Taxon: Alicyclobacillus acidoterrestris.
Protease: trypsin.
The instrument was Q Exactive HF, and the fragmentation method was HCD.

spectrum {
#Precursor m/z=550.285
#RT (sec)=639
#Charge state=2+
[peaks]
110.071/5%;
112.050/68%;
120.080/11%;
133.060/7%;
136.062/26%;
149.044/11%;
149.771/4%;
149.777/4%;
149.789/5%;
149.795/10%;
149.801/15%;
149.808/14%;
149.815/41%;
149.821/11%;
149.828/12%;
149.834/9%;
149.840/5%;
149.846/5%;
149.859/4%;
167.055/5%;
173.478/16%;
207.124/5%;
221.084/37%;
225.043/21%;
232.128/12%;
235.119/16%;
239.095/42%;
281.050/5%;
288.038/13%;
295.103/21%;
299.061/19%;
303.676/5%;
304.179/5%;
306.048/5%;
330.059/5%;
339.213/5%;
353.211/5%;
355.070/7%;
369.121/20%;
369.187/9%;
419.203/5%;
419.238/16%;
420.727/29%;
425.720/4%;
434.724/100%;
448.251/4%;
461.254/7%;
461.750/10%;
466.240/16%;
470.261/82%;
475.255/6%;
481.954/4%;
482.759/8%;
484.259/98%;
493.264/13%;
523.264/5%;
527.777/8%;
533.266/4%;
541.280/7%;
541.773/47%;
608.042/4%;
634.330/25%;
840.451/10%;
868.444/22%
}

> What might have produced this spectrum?
FDRSKPHVN (prob. 99%)

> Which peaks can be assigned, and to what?
Imm-H	110.07
Imm-F	120.08
y1	133.06
y2	232.13
y3	369.19
b3	419.20
y7 2+	419.24
b7-H2O 2+	425.72
b7 2+	434.72
y4	466.24
b8-H2O 2+	475.26
b8 2+	484.26
precursor-H2O 2+	541.28
precursor-NH3 2+	541.77
b5	634.33
a7	840.45
b7	868.44